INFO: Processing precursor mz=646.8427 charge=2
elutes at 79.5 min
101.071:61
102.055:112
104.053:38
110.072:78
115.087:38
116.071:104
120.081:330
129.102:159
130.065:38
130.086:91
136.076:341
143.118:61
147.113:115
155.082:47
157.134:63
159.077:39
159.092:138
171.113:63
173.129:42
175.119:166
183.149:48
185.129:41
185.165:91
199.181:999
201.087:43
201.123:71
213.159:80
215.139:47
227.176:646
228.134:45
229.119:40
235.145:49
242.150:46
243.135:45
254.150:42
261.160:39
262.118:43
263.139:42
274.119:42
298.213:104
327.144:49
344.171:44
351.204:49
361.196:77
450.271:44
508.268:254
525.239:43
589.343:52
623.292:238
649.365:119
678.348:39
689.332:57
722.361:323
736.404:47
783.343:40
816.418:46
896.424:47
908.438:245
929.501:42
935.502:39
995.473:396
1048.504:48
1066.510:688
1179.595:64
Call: LLASWVDFWR [very high]
Chemical formula: C64H89N15O14 | Monoisotopic mass: 1291.6713 Da | Intensity explained: 64% | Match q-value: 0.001 | Specificity: one end was not made by the enzyme
Peak labels:
101.071:61 = ?
102.055:112 = ?
104.053:38 = ?
110.072:78 = ?
115.087:38 = ?
116.071:104 = ?
120.081:330 = Imm-F
129.102:159 = ?
130.065:38 = ?
130.086:91 = ?
136.076:341 = ?
143.118:61 = ?
147.113:115 = ?
155.082:47 = ?
157.134:63 = int LA-28
159.077:39 = int AS
159.092:138 = Imm-W
171.113:63 = ?
173.129:42 = ?
175.119:166 = y1
183.149:48 = ?
185.129:41 = int LA
185.165:91 = ?
199.181:999 = a2
201.087:43 = ?
201.123:71 = ?
213.159:80 = ?
215.139:47 = ?
227.176:646 = b2
228.134:45 = ?
229.119:40 = ?
235.145:49 = ?
242.150:46 = ?
243.135:45 = ?
254.150:42 = ?
261.160:39 = ?
262.118:43 = ?
263.139:42 = ?
274.119:42 = int SW
298.213:104 = b3
327.144:49 = ?
344.171:44 = y2-17
351.204:49 = ?
361.196:77 = y2
450.271:44 = ?
508.268:254 = y3
525.239:43 = y8-17^2+
589.343:52 = ?
623.292:238 = y4
649.365:119 = ?
678.348:39 = ?
689.332:57 = ?
722.361:323 = y5
736.404:47 = ?
783.343:40 = ?
816.418:46 = ?
896.424:47 = ?
908.438:245 = y6
929.501:42 = ?
935.502:39 = ?
995.473:396 = y7
1048.504:48 = y8-18
1066.510:688 = y8
1179.595:64 = y9

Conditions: The sample material stems from Maribacter sp. MAR_2009_72. Sample details: strain: MAR_2009_72 (DSM 29384); material: cells; medium: HaHa_100V with 0.3 g/L casamino acids; treatment: galactose; dose: 2 g/L; time: harvest at OD600 0.25. Proteins were subjected to digestion with trypsin. Acquisition details: instrument Q Exactive HF, fragmentation HCD.